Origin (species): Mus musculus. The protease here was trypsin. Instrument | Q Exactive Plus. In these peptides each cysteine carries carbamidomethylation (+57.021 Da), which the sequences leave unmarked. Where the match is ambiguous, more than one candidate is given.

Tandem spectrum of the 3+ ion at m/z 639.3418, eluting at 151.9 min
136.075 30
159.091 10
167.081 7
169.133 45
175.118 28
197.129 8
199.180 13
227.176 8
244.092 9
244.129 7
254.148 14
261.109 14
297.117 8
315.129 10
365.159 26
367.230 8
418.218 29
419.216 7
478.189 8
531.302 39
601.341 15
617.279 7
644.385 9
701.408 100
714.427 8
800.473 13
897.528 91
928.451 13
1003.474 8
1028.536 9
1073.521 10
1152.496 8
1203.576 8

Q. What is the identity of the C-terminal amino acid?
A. Arginine, R.

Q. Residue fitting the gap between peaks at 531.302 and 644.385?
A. The gap is 113.083, which matches leucine or isoleucine (L/I), residue mass 113.084.

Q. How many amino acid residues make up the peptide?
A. Residues: 17.

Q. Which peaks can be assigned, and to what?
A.
136.075 → Y immonium
159.091 → W immonium
169.133 → internal PV-CO
175.118 → y1
197.129 → internal PV
199.180 → a2
227.176 → b2
244.092 → internal NE
254.148 → internal PVG
297.117 → internal NEA-H2O
315.129 → internal NEA
367.230 → internal PVGI
418.218 → y3
478.189 → internal NEAY
531.302 → y4
644.385 → y5
701.408 → y6
800.473 → y7
897.528 → y8

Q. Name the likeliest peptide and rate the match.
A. ILNEAYPSMPVGIIGWR [99%]

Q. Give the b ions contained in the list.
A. b2.

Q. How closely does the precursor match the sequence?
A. The error is +0.5 ppm, given a calculated m/z of 639.3415.